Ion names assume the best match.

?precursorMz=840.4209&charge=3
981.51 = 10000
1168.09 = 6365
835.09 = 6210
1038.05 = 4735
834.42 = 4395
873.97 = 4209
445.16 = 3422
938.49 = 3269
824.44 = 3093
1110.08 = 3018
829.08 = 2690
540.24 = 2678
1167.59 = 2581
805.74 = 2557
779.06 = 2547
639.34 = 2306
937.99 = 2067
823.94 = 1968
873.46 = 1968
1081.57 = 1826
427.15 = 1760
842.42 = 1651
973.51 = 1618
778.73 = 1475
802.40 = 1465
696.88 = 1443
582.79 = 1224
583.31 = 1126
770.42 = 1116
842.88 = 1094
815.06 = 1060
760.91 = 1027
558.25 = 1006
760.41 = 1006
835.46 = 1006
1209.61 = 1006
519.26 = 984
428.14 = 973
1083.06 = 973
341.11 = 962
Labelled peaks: {"770.42": "y(8)", "582.79": "y(11)++", "639.34": "y(12)++", "823.94": "y(15)++", "873.46": "y(16)++", "937.99": "y(17)++", "981.51": "y(18)++", "1038.05": "y(19)++", "1081.57": "y(20)++", "1110.08": "y(21)++", "1167.59": "y(22)++", "778.73": "y(22)+++", "445.16": "b(5)", "558.25": "b(6)", "341.11": "b(4)-NH3", "427.15": "b(5)-H2O", "428.14": "b(5)-NH3", "540.24": "b(6)-H2O", "802.40": "b(15)-NH3++", "834.42": "precursor-H2O+++", "779.06": "y(22)+++ isotope", "824.44": "y(15)++ isotope", "938.49": "y(17)++ isotope", "1168.09": "y(22)++ isotope"}
Peptide: NADGSISEVQQLIQHEGKGPNAAR
Probability: 90%
Chemical formula: C104H171N35O38; Matched intensity: 69%; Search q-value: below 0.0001; Observed mass: 2518.241 Da; Order not shown by the fragments: N1-A2, Q10-L12, Q14-E16, G17-R24

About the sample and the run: Species of origin: Flavobacterium sp. F52. The sample: strain: DSM2064 (UW101); material: whole cells; medium: minimal A medium with glucose. The protease here was trypsin. The instrument in this experiment was Orbitrap Fusion.